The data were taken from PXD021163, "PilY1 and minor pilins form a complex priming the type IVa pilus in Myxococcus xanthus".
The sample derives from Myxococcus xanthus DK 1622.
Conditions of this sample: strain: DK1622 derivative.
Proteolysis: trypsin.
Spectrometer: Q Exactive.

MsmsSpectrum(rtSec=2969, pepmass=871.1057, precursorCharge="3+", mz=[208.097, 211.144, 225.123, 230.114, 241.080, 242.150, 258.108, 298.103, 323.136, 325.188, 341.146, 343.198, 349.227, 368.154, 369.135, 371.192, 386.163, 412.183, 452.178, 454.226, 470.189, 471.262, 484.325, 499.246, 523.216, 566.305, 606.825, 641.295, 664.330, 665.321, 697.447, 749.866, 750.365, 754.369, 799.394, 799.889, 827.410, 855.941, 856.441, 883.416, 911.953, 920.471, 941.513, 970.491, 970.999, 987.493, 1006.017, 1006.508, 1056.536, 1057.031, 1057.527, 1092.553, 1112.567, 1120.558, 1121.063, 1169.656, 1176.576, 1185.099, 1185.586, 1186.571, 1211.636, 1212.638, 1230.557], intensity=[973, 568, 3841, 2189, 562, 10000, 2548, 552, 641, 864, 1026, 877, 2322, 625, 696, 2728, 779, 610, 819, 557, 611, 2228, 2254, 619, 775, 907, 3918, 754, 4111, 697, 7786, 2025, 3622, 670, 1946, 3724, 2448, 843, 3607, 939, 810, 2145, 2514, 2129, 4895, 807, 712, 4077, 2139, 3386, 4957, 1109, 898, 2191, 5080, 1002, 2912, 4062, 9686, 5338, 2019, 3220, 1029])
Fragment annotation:
484.325,y4
697.447,y6
349.227,y6(2+)
941.513,y8
471.262,y8(2+)
1056.536,y9
1212.638,y11
606.825,y11(2+)
664.330,y12(2+)
749.866,y14(2+)
799.394,y15(2+)
855.941,y16(2+)
970.491,y18(2+)
1006.017,y19(2+)
1120.558,y22(2+)
1185.099,y23(2+)
1176.576,y23-NH3(2+)
225.123,b2-H2O
883.416,b9-H2O
230.114,int. GAT
258.108,int. EGA
325.188,int. TQI-H2O
343.198,int. TQI
750.365,y14(2+)+i
799.889,y15(2+)+i
970.999,y18(2+)+i
1121.063,y22(2+)+i
First choice: IEEGATATQIVGNDGVDEN(+0.98)GRPIVR
Confidence in the match: confident, 99%
Modified residues: deamidation on N19; Theoretical neutral mass: 2610.2885 Da; Error: +2.6 ppm; Protein's organism: Myxococcus xanthus; Measured neutral mass: 2610.295 Da; Order not shown by the fragments: I1-E2, G4-T6, T8-Q9, G12-N13, G15-V16, E18-N19, G20-R21, P22-R25